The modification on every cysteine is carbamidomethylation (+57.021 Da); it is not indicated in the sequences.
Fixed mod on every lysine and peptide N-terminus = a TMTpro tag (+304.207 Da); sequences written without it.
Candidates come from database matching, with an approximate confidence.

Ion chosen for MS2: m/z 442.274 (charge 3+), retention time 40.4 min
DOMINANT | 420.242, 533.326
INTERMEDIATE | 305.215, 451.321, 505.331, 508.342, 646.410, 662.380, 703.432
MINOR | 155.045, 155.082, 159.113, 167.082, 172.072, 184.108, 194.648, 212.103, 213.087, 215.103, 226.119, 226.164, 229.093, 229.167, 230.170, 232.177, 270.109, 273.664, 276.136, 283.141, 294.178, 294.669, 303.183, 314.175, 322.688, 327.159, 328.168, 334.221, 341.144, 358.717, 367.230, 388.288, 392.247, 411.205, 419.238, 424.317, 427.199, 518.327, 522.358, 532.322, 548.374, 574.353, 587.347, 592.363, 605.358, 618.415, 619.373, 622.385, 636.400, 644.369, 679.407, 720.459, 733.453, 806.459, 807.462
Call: DLLGNGK, 0.98
Modifications: only the fixed ones | Elemental formula: C46[13C]14H103N11[15N]4O17 | Matched intensity: 67% | Bonds covered: 6 of 6 | Source protein: Glucose 1,6-bisphosphate synthase (Pgm2l1, Q8CAA7) | Residues: 420-426 | Taxon: Mus musculus
Matched peaks:
  451.321 y1
  226.164 y1^2
  508.342 y2
  622.385 y3
  679.407 y4
  420.242 b1
  533.326 b2
  646.410 b3
  703.432 b4
  605.358 y3-NH3
  303.183 y3-NH3^2
  662.380 y4-NH3
  392.247 a1
  505.331 a2
  618.415 a3
  172.072 int. GN
  229.093 int. GNG
  305.215 cleaved tag

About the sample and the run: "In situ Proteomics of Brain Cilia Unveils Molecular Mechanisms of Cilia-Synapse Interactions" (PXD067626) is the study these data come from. Source species: Mus musculus. The sample was digested using trypsin. Precursors were fragmented using HCD.